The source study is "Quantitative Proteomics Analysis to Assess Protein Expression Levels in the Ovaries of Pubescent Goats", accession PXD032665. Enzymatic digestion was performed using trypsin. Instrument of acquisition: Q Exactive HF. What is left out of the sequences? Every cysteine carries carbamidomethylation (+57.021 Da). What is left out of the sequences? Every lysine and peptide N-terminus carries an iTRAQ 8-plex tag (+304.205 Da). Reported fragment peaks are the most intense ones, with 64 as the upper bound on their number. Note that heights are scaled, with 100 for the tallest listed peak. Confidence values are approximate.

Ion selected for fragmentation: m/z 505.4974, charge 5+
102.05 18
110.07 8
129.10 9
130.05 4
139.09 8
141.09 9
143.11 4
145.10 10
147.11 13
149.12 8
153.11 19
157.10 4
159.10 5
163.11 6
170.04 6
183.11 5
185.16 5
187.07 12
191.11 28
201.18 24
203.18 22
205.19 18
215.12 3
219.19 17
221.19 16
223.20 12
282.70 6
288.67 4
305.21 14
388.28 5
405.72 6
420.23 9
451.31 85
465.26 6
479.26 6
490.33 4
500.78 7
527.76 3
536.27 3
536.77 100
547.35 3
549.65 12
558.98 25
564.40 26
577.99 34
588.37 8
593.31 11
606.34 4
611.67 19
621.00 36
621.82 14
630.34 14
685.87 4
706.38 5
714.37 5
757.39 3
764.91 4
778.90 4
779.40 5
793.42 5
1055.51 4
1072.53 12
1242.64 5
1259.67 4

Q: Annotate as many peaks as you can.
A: 451.31 (y1), 564.40 (y2), 282.70 (y2^2), 420.23 (b1), 288.67 (b2^2), 405.72 (b4^2), 479.26 (b5^2), 1072.53 (b6), 536.77 (b6^2), 593.31 (b7^2), 1242.64 (b8), 621.82 (b8^2), 558.98 (b9^3), 577.99 (b10^3), 621.00 (b11^3), 706.38 (b3-NH3), 793.42 (b4-NH3), 1055.51 (b6-NH3), 527.76 (b6-H2O^2), 187.07 (internal GE), 490.33 (internal GK), 547.35 (internal GKG), 102.05 (E immonium)

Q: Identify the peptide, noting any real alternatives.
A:
1. DRFSFDLGKGEVIK	99%

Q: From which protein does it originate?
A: peptidylprolyl isomerase (A0A8C2NN23), residues 75 to 88; number of other genes with the same peptide: 3.